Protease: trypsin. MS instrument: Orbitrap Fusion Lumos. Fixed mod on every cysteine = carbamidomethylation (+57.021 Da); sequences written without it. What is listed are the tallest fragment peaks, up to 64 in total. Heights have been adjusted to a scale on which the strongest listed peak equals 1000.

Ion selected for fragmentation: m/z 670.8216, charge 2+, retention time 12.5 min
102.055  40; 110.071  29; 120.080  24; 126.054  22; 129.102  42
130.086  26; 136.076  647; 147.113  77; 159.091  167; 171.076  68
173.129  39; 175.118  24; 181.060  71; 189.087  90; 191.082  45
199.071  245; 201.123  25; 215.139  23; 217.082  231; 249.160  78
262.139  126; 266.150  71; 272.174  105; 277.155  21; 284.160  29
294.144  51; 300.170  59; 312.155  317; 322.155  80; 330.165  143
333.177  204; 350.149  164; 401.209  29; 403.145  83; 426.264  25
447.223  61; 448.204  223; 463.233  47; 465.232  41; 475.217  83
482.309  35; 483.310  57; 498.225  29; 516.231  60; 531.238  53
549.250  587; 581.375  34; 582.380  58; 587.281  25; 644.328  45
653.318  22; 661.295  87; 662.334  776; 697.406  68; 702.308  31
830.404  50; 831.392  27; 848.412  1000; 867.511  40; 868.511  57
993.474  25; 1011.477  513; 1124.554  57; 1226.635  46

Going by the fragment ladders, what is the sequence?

The precursor's neutral mass is 1339.629 Da, given m/z 670.8216 and charge 2+.

y ions read from the C-terminal end; the starting point is water plus a proton (19.018):
y1 147.113: +128.095 = K
y2 262.139: +115.026 = D
y3 333.177: +71.038 = A
y4 448.204: +115.027 = D
y5 549.250: +101.046 = T
y6 662.334: +113.084 = L/I
y7 848.412: +186.078 = W
y8 1011.477: +163.065 = Y
y9 1124.554: +113.077 = L/I
Between the last y ion and the whole peptide (MH+): 216.08 = a gap, perhaps D + T, or E + S

b ions: N-terminus first, starting mass one proton (1.007):
b2 217.082: +216.075 = a gap, perhaps D + T, or E + S
b3 330.165: +113.083 = L/I

These singly charged ions give only part of the sequence: [216.075]LYWLTDADK. Each L may be isoleucine.

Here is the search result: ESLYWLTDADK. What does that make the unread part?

216.075: ES, 216.075 by calculation
The whole peptide comes to 1339.630 Da, against 1339.629 measured.

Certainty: confident
Marked peaks: y1 = 147.113 | y2 = 262.139 | y3 = 333.177 | y4 = 448.204 | y5 = 549.250 | y6 = 662.334 | y7 = 848.412 | y8 = 1011.477 | y9 = 1124.554 | b2 = 217.082 | b3 = 330.165 | y1-H2O = 129.102 | y1-NH3 = 130.086 | y5-H2O = 531.238 | y6-H2O = 644.328 | y7-H2O = 830.404 | y7-NH3 = 831.392 | y8-H2O = 993.474 | b2-H2O = 199.071 | b3-H2O = 312.155 | b4-H2O = 475.217 | b5-H2O = 661.295 | a1 = 102.055 | a2 = 189.087 | internal SL-CO = 173.129 | internal SL = 201.123 | internal LT = 215.139 | internal LY-CO = 249.160 | internal WL-CO = 272.174 | internal LY = 277.155 | internal WL = 300.170 | internal YW-CO = 322.155 | internal YW = 350.149 | internal TDAD = 403.145 | internal LYW = 463.233 | imm. Y = 136.076 | imm. W = 159.091